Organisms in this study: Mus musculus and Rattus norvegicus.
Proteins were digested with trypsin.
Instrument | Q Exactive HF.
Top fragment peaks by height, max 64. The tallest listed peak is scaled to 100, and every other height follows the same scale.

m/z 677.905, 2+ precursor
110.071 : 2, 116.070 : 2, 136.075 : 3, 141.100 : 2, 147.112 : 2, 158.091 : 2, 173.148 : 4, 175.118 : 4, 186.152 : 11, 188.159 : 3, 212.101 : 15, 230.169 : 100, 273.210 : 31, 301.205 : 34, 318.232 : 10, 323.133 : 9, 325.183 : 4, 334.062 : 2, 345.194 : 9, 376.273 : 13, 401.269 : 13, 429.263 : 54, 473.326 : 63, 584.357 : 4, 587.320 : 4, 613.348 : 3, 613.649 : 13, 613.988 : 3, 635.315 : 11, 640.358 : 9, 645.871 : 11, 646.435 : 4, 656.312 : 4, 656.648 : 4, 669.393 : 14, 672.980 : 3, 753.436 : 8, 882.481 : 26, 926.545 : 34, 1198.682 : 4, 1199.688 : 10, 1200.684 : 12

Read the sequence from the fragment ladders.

The precursor at m/z 677.905 with charge 2+ has a neutral mass of 1353.795 Da.

y series, read from the C-terminus, starting from water plus a proton (19.018):
y1 376.273: +357.255 = K(+229.16)
y2 473.326: +97.053 = P
y? 926.545: +453.219 = a gap that this step does not resolve
End of the y ladder to MH+: 428.26 = a gap that fits A + Q, after taking off the terminal +229.16 (order open)

b ladder as read from the N-terminus, with a proton (1.007) as the base:
b1 301.205: +300.198 = A with the terminal +229.16
b2 429.263: +128.058 = Q
b4 640.358: +211.095 = a gap that fits N + P (order open)
b5 753.436: +113.078 = L/I
b6 882.481: +129.045 = E
Difference between MH+ less water and the last b ion: 454.31 = a gap that fits K(+229.16) + P (order open)

So far the sequence reads [TMT6plex]-AQ<211.095>LEPK[TMT6plex], with masses in place of the unread parts. Each L may be isoleucine.

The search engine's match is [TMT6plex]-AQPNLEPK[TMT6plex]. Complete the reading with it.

211.095 Da is PN, whose residues add up to 211.096.
Calculated mass 1353.802 Da; observed 1353.795 Da.

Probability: 99%
Identified fragments: y1 at 376.273, y2 at 473.326, y6 at 926.545, b1 at 301.205, b2 at 429.263, b4 at 640.358, b5 at 753.436, b6 at 882.481, y3-H2O at 584.357, a1 at 273.210, a2 at 401.269, p-NH3^2 at 669.393, internal PN at 212.101, internal PNL at 325.183, cleaved tag at 230.169